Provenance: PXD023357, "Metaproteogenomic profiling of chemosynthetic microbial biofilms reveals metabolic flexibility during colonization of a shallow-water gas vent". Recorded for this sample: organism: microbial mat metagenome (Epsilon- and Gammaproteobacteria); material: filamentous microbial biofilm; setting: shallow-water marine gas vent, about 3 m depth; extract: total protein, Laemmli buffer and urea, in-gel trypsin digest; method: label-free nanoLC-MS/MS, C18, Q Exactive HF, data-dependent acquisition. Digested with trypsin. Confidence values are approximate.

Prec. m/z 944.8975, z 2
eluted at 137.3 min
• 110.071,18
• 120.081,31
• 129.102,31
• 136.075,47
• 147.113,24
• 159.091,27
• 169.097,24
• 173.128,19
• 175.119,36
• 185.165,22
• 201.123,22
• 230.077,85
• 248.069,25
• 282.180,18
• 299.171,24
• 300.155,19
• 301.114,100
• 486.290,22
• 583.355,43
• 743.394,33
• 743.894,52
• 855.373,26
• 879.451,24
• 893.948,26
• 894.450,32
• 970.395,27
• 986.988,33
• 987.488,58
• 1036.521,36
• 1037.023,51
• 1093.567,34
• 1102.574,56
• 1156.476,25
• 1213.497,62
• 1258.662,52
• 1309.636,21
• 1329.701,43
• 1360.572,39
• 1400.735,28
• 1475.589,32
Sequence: NDALDFGWDSFDEETK [secure, 99%]
Modifications: none
Elemental formula: C83H113N19O32
Monoisotopic mass: 1887.7799 Da
Precursor error: +0.3 ppm
Matched intensity: 37%
Bond coverage: 9 of 15
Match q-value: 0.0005
Precursor neutral mass: 1887.780 Da
Order taken from the database: N1-D2, S10-T15
Annotated peaks: y1 147.11 | y7 855.37 | y8 970.40 | y9 1156.48 | y10 1213.50 | y11 1360.57 | y12 1475.59 | b2 230.08 | b3 301.11 | y1-H2O 129.10 | int DAL 300.16 | immonium F 120.08 | immonium W 159.09